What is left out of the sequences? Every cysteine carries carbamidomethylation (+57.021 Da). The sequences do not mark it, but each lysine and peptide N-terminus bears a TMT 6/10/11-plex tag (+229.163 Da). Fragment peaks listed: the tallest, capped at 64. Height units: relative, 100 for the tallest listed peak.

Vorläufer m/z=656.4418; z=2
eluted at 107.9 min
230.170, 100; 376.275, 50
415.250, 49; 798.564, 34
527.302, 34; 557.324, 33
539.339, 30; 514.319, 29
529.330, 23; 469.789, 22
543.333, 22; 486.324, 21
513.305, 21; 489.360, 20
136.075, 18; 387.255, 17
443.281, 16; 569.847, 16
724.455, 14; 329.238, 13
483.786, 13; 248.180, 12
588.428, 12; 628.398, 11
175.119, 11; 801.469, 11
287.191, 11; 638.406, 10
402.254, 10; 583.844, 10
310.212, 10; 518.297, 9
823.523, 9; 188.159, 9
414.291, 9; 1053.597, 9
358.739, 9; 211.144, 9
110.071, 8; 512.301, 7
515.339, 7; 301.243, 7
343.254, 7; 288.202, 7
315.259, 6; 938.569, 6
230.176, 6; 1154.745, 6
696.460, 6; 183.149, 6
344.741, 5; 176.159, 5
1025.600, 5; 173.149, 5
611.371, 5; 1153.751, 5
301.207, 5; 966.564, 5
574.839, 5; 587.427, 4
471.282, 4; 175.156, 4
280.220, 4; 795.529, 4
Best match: GQVPLVIK
Match confidence: 99%
Mods: only the fixed ones; Elemental formula: C56[13C]8H112N12[15N]2O14; Mass error: -0.1 ppm; Cleavages seen: 7 of 7; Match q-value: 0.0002; Observed mass: 1310.869 Da
Annotation: 230.170: tag ion, 376.275: y1, 415.250: b2, 798.564: y5, 514.319: b3, 486.324: a3, 489.360: y2, 387.255: a2, 724.455: b5, 588.428: y3, 287.191: b1, 310.212: int VPL, 823.523: b6, 696.460: a5, 611.371: b4, 795.529: a6
Further peaks fit a co-eluting peptide: KESYSIYVYK/3 at m/z 656.39, with 539.339: y2, 638.406: y3, 801.469: y4, 966.564: b4, 1053.597: b5

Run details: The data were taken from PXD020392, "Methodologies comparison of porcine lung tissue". The sample originates from Sus scrofa domesticus. The proteins had been digested by trypsin. MS instrument: Orbitrap Fusion Lumos | fragmentation: HCD.